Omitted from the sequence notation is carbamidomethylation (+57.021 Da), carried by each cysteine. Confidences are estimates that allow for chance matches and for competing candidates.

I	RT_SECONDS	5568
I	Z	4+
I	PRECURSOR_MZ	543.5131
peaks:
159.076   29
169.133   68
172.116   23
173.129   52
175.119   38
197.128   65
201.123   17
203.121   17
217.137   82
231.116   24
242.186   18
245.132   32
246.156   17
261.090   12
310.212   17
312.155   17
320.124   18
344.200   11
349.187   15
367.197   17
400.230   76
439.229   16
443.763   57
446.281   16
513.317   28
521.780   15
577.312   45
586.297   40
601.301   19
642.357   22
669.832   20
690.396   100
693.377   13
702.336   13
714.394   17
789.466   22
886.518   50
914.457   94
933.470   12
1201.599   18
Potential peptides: {"SAFGDLNQHGPDAFKFYTR": "90%"}
Mods: none
Formula: C99H139N27O29
Explained intensity: 16%
Cleavages seen: 7 of 18
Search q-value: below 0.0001
Species: Ruegeria pomeroyi
Observed mass: 2170.023 Da
Interpreted peaks: 159.076: b_2, 175.119: y_1, 349.187: y_5-NH3(2+), 439.229: y_3, 586.297: y_4, 601.301: y_10(2+), 669.832: y_11(2+), 714.394: y_5, 1201.599: y_10

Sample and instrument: The study covers Alteromonas macleodii and Ruegeria pomeroyi DSS-3. Cleaved with trypsin. The mass spectrometer was Orbitrap Fusion.